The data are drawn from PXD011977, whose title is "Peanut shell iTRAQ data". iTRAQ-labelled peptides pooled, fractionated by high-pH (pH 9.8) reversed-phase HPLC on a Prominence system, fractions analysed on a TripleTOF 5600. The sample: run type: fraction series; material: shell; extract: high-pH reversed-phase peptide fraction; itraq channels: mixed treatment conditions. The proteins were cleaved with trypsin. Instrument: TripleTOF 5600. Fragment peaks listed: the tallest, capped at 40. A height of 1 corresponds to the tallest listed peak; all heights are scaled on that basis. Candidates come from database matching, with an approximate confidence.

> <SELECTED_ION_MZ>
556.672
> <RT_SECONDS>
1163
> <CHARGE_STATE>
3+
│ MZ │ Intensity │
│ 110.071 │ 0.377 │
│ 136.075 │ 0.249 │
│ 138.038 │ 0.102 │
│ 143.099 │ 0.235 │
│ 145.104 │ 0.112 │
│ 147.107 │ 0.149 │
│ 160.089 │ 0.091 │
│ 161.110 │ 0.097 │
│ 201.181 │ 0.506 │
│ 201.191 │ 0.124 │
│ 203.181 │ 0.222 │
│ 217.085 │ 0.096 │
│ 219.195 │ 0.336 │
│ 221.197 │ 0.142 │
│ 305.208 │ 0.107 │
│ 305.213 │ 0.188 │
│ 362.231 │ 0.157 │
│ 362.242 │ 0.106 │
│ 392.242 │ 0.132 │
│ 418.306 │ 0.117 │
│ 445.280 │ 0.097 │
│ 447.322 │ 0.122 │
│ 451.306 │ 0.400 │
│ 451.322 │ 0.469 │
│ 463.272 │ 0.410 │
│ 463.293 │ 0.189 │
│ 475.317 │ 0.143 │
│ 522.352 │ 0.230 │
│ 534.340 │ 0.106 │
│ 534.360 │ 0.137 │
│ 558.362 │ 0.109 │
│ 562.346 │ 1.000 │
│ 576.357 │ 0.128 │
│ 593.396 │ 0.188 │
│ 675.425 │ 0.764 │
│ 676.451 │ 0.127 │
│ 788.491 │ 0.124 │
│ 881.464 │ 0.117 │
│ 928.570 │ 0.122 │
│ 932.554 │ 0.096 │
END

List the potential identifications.
[iTRAQ8plex]-SAVILASEAAK[iTRAQ8plex]
Conf.: near certain
Runners-up: none found

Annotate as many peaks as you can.
451.322 [y1] | 522.352 [y2] | 593.396 [y3] | 392.242 [b1] | 463.272 [b2] | 562.346 [b3] | 675.425 [b4] | 576.357 [y3-17] | 928.570 [b7-18] | 534.360 [a3] | 305.213 [whole tag]

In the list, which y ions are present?
y1, y2 and y3.

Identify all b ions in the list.
b1, b2, b3 and b4.